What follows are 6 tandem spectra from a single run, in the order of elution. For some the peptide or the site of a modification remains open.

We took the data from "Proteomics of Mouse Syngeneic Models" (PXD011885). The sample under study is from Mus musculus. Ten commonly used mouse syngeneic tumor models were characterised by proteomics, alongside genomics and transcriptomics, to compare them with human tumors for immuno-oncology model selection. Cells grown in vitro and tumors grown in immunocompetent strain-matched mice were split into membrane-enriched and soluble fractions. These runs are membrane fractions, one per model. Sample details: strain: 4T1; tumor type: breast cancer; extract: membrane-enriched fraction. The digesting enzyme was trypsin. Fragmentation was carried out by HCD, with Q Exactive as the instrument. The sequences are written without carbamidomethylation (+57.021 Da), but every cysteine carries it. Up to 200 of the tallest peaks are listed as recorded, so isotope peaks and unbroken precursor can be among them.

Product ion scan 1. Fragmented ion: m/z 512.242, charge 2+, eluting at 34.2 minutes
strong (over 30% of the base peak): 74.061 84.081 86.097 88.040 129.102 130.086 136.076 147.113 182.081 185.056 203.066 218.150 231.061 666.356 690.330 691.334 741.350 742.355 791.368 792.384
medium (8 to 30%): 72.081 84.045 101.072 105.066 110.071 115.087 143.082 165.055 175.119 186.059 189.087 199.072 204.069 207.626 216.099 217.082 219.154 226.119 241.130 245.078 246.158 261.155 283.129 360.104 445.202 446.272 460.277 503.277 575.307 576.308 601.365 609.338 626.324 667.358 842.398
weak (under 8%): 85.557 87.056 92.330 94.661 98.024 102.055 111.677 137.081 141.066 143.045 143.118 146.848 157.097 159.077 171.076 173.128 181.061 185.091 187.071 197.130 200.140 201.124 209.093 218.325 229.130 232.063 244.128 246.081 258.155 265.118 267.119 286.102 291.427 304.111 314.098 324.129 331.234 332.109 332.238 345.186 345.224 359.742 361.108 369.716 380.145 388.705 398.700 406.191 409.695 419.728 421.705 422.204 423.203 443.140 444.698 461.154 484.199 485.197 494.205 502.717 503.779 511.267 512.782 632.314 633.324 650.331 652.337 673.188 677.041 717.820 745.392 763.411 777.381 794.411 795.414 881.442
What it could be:
1. TRSPPSDTY (0.99)
Ion assignments: 74.061 a1; 88.040 immonium D; 136.076 immonium Y; 137.081 immonium Y 13C; 182.081 y1; 241.130 b2-NH3; 258.155 b2; 265.118 y2-H2O; 283.129 y2; 345.186 b3; 380.145 y3-H2O; 421.705 b8++; 422.204 b8++ 13C; 626.324 b6; 741.350 b7; 742.355 b7 13C; 842.398 b8
Probably co-isolated: AASQGYTVAR (2+), giving 143.082 b2; 175.119 y1; 246.158 y2; 345.224 y3; 446.272 y4; 609.338 y5; 666.356 y6; 794.411 y7; 881.442 y8

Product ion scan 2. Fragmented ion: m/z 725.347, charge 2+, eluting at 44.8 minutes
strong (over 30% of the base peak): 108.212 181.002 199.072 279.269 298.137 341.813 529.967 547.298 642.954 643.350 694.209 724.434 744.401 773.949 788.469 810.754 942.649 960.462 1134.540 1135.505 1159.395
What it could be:
1. ESVSSSETPISNGR (0.90)
Ion assignments: 199.072 b2-H2O; 298.137 b3-H2O; 643.350 y6; 744.401 y7; 960.462 y9; 1134.540 y11

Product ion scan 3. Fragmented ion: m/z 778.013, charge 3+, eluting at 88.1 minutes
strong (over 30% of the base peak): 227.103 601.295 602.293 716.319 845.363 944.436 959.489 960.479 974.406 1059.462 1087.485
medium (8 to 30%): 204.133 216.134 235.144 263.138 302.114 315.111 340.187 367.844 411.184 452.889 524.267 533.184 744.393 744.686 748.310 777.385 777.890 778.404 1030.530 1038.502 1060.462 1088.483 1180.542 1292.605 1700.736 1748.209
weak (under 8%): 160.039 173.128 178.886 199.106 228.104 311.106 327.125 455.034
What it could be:
1. SKPGCSMPEIWDVEDPDNAGK (0.99)
Ion assignments: 199.106 b2-NH3; 204.133 y2; 216.134 b2; 227.103 int. PE; 228.104 int. PE 13C; 302.114 int. WD; 315.111 int. PGC; 340.187 int. PEI; 533.184 int. PGCSM; 601.295 y6; 602.293 y6 13C; 716.319 y7; 748.310 b7; 845.363 b8; 944.436 y9; 974.406 b9; 1059.462 y10; 1060.462 y10 13C; 1087.485 b10; 1088.483 b10 13C

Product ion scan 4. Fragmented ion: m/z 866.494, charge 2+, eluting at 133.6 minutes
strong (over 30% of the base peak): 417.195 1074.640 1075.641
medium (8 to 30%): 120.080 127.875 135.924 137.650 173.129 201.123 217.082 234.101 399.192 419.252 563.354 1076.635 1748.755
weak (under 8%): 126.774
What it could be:
1. SLSEIQPGMLLIGFVK (0.90)
Ion assignments: 120.080 immonium F; 173.129 a2; 201.123 b2; 217.082 int. SE; 399.192 b4-H2O; 417.195 b4; 563.354 y5; 1074.640 y10; 1075.641 y10 13C; 1076.635 y10 13C2

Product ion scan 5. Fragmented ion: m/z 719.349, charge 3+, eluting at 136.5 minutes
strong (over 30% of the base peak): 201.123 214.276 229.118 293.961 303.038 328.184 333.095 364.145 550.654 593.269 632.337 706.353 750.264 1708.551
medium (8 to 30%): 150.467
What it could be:
1. DIVMPTYDLTDSVLETMGR (0.60)
Ion assignments: 201.123 a2; 229.118 b2; 328.184 b3; 593.269 y5; 706.353 y6

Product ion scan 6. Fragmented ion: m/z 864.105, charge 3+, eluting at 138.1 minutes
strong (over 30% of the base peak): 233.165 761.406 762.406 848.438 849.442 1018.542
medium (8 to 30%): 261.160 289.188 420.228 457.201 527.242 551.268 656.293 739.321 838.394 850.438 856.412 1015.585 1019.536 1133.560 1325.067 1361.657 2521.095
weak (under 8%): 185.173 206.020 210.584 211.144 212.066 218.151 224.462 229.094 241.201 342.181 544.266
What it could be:
1. LFPDSNLETVLNNDGLSPLMMAAK (0.90)
Ion assignments: 211.144 int. PL; 218.151 y2; 229.094 int. NN; 233.165 a2; 261.160 b2; 289.188 y3; 420.228 y4; 457.201 int. LNND; 544.266 int. PLMMA; 551.268 y5; 656.293 int. PDSNLE; 761.406 y7; 762.406 y7 13C; 848.438 y8; 849.442 y8 13C; 850.438 y8 13C2; 1018.542 y10; 1133.560 y11; 1361.657 y13